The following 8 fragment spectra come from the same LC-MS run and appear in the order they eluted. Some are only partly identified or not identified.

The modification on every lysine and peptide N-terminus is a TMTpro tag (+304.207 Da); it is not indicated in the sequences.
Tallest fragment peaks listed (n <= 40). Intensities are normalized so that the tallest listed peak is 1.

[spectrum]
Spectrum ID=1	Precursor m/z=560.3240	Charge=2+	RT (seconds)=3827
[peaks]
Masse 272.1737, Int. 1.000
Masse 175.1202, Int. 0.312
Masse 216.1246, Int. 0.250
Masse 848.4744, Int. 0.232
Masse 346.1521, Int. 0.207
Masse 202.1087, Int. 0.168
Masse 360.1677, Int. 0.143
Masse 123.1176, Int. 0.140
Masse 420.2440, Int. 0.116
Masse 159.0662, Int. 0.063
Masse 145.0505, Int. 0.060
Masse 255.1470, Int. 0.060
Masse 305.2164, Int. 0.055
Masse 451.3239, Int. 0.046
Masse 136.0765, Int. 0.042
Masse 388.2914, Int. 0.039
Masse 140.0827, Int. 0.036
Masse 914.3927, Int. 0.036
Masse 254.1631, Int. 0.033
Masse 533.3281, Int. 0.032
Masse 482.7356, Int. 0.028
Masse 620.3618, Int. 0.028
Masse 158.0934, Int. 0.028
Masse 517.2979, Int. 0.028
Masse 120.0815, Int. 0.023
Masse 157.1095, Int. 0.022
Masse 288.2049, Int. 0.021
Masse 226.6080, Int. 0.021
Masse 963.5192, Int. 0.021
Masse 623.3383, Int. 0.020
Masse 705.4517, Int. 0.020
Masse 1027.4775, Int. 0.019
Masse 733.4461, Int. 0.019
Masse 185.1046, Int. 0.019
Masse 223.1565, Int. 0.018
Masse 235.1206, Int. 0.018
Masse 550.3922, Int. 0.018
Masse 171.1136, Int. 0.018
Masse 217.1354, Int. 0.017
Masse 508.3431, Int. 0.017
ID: DLSLDPR
Conf.: high
Modified residues: only the fixed ones | Explained intensity: 56% | Bonds covered: 6 of 6 | Source protein: Low-density lipoprotein receptor-related protein 1B (Lrp1b, Q9JI18) | Residues: 3134-3140 | Organism: Mus musculus
Ion assignments: 272.1737 -> y2; 175.1202 -> y1; 848.4744 -> b5; 420.2440 -> b1; 255.1470 -> y2-NH3; 305.2164 -> intact tag; 254.1631 -> y2-H2O; 533.3281 -> b2; 620.3618 -> b3; 158.0934 -> y1-NH3; 157.1095 -> y1-H2O; 705.4517 -> a4; 733.4461 -> b4

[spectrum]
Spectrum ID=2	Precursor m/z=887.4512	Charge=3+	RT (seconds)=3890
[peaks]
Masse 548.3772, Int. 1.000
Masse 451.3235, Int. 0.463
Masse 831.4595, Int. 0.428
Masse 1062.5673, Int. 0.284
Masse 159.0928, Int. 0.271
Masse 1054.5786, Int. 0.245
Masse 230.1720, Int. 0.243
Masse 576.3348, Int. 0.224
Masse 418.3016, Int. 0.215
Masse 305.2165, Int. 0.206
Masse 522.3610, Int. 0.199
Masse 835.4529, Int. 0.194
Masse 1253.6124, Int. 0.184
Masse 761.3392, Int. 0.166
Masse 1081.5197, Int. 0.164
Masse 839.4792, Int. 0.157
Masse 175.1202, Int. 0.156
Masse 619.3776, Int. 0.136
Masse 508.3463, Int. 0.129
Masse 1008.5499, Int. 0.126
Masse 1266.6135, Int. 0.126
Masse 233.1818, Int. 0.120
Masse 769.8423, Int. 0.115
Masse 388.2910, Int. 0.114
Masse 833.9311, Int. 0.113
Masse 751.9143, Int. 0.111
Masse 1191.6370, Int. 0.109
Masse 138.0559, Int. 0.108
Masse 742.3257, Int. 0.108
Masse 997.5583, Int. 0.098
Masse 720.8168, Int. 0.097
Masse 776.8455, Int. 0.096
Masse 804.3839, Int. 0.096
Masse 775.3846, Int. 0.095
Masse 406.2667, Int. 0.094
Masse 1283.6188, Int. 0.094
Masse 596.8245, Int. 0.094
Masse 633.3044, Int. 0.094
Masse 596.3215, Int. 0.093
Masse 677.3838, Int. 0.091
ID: AAETGTMDTTWHGSASTEAK
Conf.: high
Modified residues: only the fixed ones | Explained intensity: 37% | Bonds covered: 11 of 19 | Source protein: Protein prune homolog 2 (Prune2, Q52KR3) | Residues: 1774-1793 | Organism: Mus musculus
Ion assignments: 451.3235 -> y1; 159.0928 -> imm W; 1054.5786 -> y8; 576.3348 -> b3; 305.2165 -> intact tag; 522.3610 -> y2; 835.4529 -> b6; 1081.5197 -> b8; 839.4792 -> y5; 1191.6370 -> y9; 997.5583 -> y7; 1283.6188 -> b10; 596.8245 -> y9++ M+1; 596.3215 -> y9++; 677.3838 -> b4

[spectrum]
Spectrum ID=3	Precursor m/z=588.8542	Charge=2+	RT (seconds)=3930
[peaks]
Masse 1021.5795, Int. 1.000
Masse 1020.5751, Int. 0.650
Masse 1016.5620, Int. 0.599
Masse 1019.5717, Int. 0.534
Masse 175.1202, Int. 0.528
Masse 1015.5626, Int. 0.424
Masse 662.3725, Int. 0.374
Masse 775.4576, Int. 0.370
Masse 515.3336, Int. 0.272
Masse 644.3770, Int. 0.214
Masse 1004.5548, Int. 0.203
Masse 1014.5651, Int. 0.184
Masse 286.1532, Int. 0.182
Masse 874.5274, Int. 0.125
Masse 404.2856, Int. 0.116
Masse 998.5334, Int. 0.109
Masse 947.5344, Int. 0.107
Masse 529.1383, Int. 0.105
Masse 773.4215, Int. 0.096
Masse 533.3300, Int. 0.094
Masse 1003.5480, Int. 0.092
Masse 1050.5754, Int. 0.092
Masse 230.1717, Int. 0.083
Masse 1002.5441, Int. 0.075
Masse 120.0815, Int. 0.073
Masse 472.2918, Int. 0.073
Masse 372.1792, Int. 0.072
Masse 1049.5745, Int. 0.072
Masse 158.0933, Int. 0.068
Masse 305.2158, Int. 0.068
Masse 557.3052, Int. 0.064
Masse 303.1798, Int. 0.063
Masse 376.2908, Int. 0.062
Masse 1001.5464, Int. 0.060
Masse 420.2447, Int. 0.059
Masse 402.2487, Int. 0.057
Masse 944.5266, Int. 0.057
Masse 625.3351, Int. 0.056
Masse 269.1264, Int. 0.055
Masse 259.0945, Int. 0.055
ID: VEELVQR
Conf.: high
Modified residues: only the fixed ones | Explained intensity: 36% | Bonds covered: 6 of 6
Ion assignments: 175.1202 -> y1; 662.3725 -> b3; 775.4576 -> b4; 515.3336 -> y4; 644.3770 -> y5; 286.1532 -> y2-NH3; 874.5274 -> b5; 404.2856 -> b1; 773.4215 -> y6; 533.3300 -> b2; 372.1792 -> EEL internal; 158.0933 -> y1-NH3; 305.2158 -> intact tag; 303.1798 -> y2; 376.2908 -> a1; 402.2487 -> y3

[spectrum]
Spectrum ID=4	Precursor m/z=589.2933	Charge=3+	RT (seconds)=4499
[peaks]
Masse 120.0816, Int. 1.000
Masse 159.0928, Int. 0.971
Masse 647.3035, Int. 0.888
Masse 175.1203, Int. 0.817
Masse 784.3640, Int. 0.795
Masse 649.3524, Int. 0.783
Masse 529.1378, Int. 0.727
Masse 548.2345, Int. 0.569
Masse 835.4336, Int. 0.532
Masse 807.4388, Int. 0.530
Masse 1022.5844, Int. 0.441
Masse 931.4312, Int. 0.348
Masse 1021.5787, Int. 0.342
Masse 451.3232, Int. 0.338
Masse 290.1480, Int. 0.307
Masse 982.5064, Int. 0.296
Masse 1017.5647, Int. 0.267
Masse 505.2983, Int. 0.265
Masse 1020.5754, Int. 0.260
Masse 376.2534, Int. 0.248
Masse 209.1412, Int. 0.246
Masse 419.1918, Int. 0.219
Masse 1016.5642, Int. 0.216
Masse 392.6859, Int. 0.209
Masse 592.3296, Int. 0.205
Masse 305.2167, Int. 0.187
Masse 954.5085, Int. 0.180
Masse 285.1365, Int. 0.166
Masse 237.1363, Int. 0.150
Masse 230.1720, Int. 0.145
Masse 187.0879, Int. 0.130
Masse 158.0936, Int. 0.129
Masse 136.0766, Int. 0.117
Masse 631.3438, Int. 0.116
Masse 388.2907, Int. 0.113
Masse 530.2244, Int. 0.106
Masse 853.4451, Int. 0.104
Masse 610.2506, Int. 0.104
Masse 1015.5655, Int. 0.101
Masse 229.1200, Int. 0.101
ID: AESGWFHVEEDR
Conf.: high
Modified residues: only the fixed ones | Explained intensity: 75% | Bonds covered: 11 of 11 | Source protein: 17S U2 SnRNP complex component HTATSF1 (Htatsf1, Q8BGC0) | Residues: 121-132 | Organism: Mus musculus
Ion assignments: 120.0816 -> imm F; 159.0928 -> imm W; 647.3035 -> y5; 175.1203 -> y1; 784.3640 -> y6; 649.3524 -> b4; 548.2345 -> y4; 835.4336 -> b5; 807.4388 -> a5; 931.4312 -> y7; 290.1480 -> y2; 982.5064 -> b6; 505.2983 -> b2; 376.2534 -> b1; 209.1412 -> HV-CO internal; 419.1918 -> y3; 392.6859 -> y6++; 592.3296 -> b3; 305.2167 -> intact tag; 954.5085 -> a6; 285.1365 -> FH internal; 237.1363 -> HV internal; 158.0936 -> y1-NH3; 631.3438 -> b4-H2O; 530.2244 -> y4-H2O; 229.1200 -> VE internal

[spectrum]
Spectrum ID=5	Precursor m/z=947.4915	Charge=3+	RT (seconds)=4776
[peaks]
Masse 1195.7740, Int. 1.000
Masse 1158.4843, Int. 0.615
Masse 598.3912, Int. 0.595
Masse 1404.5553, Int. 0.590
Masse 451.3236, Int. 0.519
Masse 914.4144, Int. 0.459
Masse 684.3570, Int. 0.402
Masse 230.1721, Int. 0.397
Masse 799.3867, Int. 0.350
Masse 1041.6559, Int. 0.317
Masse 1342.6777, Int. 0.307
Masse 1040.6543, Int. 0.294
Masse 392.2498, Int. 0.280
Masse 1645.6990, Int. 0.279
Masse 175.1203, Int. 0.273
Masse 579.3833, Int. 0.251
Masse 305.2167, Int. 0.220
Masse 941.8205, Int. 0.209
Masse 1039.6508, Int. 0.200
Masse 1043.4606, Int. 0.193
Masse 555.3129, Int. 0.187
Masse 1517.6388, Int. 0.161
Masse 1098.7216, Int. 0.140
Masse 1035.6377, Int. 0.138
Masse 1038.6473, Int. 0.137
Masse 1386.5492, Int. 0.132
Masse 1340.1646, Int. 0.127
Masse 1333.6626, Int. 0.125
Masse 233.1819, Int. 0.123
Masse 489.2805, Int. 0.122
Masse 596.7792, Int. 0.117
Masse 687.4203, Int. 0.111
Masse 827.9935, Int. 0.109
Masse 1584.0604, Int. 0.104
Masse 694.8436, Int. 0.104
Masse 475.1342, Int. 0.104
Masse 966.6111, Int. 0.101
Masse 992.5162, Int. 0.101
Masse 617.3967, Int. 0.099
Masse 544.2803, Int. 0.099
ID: SYEDDEDMDLQPSKQK
Conf.: high
Modified residues: only the fixed ones | Explained intensity: 67% | Bonds covered: 13 of 15 | Source protein: Mini-chromosome maintenance complex-binding protein (Mcmbp, Q8R3C0) | Residues: 167-182 | Organism: Mus musculus
Ion assignments: 1195.7740 -> y5; 1158.4843 -> b7; 598.3912 -> y5++; 1404.5553 -> b9; 451.3236 -> y1; 914.4144 -> b5; 684.3570 -> b3; 799.3867 -> b4; 392.2498 -> b1; 1645.6990 -> b11; 579.3833 -> y2; 305.2167 -> intact tag; 941.8205 -> prec-NH3+++; 1043.4606 -> b6; 555.3129 -> b2; 1517.6388 -> b10; 1098.7216 -> y4; 1386.5492 -> b9-H2O; 475.1342 -> DDED internal; 617.3967 -> PSK internal

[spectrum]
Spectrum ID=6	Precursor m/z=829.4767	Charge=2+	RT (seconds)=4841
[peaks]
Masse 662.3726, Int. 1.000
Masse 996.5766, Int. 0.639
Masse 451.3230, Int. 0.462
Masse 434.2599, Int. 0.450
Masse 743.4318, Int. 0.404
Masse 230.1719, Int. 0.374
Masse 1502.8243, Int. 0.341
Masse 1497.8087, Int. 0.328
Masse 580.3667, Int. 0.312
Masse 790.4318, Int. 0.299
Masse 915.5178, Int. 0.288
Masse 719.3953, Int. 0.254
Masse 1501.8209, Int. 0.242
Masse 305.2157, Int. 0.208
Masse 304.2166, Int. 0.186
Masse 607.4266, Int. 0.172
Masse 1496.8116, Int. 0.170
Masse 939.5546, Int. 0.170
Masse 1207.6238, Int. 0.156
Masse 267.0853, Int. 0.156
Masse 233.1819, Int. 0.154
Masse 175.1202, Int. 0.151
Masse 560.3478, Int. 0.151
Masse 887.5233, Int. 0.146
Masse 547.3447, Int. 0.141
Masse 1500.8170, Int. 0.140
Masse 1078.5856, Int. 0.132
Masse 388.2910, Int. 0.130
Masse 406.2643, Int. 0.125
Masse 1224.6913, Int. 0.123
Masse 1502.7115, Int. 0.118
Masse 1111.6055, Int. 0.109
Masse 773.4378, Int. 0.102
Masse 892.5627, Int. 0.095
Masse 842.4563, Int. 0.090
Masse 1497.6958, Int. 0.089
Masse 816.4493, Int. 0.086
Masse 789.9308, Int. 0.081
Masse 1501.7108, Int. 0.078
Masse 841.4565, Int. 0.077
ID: ELDGPVYEK
Conf.: high
Modified residues: only the fixed ones | Explained intensity: 58% | Bonds covered: 8 of 8 | Source protein: SLIT-ROBO Rho GTPase-activating protein 1 (Srgap1, Q91Z69) | Residues: 676-684 | Organism: Mus musculus
Ion assignments: 662.3726 -> b3; 996.5766 -> y6; 451.3230 -> y1; 434.2599 -> b1; 743.4318 -> y3; 580.3667 -> y2; 915.5178 -> b6; 719.3953 -> b4; 305.2157 -> intact tag; 939.5546 -> y5; 1207.6238 -> b8; 887.5233 -> a6; 547.3447 -> b2; 1078.5856 -> b7; 406.2643 -> a1; 1224.6913 -> y8; 1111.6055 -> y7; 816.4493 -> b5

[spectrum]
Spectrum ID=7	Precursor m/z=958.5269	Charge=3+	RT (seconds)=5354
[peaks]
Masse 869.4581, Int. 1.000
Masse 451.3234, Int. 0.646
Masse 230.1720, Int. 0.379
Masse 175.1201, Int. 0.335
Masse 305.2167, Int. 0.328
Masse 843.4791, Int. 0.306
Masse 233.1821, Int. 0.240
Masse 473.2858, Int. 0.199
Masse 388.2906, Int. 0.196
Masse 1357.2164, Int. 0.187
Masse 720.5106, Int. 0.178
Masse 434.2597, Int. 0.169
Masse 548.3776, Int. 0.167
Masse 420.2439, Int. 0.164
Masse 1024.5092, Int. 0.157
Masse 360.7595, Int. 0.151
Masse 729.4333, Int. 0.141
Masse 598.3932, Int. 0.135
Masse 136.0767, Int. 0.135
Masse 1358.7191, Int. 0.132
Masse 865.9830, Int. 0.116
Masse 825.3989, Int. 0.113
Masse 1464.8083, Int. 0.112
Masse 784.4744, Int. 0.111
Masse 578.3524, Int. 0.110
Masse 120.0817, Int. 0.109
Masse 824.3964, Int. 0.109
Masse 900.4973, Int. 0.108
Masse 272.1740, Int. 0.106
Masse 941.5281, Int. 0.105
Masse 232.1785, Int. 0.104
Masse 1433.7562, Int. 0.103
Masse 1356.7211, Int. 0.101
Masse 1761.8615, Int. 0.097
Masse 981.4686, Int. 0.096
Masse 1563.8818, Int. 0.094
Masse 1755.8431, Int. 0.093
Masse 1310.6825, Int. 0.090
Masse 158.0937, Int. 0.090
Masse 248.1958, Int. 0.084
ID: ETSSASSVTGVVNGESLEDIRK
Conf.: low
Ion assignments: 451.3234 -> y1; 305.2167 -> intact tag; 720.5106 -> y3; 434.2597 -> b1; 360.7595 -> y3++; 1464.8083 -> y10; 1563.8818 -> y11; 1310.6825 -> b11

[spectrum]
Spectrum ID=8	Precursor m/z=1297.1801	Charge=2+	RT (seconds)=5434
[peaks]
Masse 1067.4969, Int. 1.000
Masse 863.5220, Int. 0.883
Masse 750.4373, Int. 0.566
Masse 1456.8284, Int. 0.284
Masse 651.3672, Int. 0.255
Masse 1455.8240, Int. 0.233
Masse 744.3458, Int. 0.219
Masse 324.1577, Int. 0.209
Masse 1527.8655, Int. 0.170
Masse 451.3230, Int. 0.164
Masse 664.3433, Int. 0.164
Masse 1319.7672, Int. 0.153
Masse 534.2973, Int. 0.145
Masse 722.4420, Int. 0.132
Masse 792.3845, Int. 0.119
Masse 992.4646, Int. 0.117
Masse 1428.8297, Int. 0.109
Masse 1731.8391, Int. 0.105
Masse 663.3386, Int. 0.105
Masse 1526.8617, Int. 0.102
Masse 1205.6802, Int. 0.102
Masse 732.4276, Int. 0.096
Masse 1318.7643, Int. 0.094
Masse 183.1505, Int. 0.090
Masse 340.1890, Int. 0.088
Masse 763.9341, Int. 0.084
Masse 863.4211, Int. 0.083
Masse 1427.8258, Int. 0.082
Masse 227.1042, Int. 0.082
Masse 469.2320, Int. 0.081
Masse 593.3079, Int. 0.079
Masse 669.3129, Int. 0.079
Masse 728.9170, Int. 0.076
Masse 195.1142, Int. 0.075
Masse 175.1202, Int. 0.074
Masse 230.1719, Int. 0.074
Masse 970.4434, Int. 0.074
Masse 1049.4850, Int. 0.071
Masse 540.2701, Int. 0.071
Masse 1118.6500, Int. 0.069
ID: GTSTVLPSASLHAPPEPIEEAEG
Conf.: fairly high
Modified residues: only the fixed ones | Explained intensity: 82% | Bonds covered: 10 of 22 | Source protein: Protein FAM117B (Fam117b, Q3U3E2) | Residues: 562-584 | Organism: Mus musculus
Ion assignments: 1067.4969 -> y10; 863.5220 -> b6; 750.4373 -> b5; 1456.8284 -> b12 M+1; 651.3672 -> b4; 1455.8240 -> b12; 744.3458 -> y7; 324.1577 -> PPE internal; 1527.8655 -> b13 M+1; 534.2973 -> PPEPI internal; 722.4420 -> a5; 1428.8297 -> a12 M+1; 663.3386 -> PPEPIE internal; 1526.8617 -> b13; 1205.6802 -> b10; 732.4276 -> b5-H2O; 1318.7643 -> b11; 340.1890 -> EPI internal; 763.9341 -> b13++; 1427.8258 -> a12; 227.1042 -> PE internal; 469.2320 -> EPIE internal; 593.3079 -> PSASLH internal; 669.3129 -> PIEEAE internal; 195.1142 -> PP internal; 970.4434 -> y9; 1049.4850 -> y10-H2O; 540.2701 -> PIEEA internal; 1118.6500 -> b9

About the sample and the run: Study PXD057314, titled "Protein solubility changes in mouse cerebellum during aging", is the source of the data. The sample was taken from Mus musculus. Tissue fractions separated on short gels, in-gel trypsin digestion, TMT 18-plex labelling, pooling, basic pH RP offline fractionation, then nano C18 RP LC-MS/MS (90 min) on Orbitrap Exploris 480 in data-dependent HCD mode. Sample details: run type: fraction series; material: cerebellum; fraction: 54. Protein cleavage by trypsin. MS2 spectra: HCD, acquired on Orbitrap Exploris 480.